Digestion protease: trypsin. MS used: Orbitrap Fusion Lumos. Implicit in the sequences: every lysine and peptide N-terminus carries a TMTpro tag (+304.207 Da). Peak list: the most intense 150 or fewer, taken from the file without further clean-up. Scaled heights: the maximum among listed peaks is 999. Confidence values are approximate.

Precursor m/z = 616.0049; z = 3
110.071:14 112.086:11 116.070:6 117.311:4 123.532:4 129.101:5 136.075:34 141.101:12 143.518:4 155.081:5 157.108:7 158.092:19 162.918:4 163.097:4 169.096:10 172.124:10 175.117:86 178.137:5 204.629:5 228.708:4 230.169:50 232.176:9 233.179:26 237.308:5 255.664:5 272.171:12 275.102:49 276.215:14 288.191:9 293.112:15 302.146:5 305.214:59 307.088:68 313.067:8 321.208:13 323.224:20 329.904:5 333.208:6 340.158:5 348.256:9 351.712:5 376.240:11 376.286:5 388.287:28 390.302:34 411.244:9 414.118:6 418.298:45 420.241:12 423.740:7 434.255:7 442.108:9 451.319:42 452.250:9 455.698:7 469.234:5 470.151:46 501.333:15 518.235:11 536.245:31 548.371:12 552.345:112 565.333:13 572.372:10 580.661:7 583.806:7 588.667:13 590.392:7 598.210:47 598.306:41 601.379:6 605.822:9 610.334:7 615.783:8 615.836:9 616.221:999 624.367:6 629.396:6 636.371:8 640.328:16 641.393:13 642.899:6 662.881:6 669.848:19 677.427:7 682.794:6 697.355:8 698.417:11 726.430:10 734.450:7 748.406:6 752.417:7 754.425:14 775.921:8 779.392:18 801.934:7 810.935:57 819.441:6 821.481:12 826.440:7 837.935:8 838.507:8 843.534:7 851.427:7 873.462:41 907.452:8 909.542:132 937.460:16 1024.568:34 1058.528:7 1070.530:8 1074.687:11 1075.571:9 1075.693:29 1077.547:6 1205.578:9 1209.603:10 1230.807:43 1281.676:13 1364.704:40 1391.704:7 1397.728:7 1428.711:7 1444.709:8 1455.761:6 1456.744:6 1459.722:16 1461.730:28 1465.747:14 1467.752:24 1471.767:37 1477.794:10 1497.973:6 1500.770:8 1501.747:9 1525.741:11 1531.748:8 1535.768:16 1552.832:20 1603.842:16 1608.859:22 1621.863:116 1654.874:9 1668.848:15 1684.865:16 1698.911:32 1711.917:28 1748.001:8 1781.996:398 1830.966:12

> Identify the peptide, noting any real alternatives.
LM(+15.99)AGEDASGSKR, probability 99%

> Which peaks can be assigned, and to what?
y6 909.542
y1 175.117
tag ion 305.214
b1 418.298
b6-CH4SO 873.462
y11-CH4SO 1364.704
a1 390.302
y7 1024.568
y1-NH3 158.092
b6 937.460
b2-CH4SO 501.333
b2 565.333
y10 1281.676
y5-NH3 821.481
y4 2+ 376.240
immonium R-NH3 112.086
b3-CH4SO 572.372
y5-NH3 2+ 411.244
y9 2+ 605.822
b11-NH3 1654.874
b3 636.371
y5 838.507
precursor-NH3 3+ 610.334
y11 1428.711
y4-NH3 734.450
y1-H2O 157.108
y2-NH3 590.392
y3-NH3 677.427
b4-CH4SO 629.396

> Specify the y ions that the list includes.
y1, y4, y5, y6, y7, y9, y10 and y11.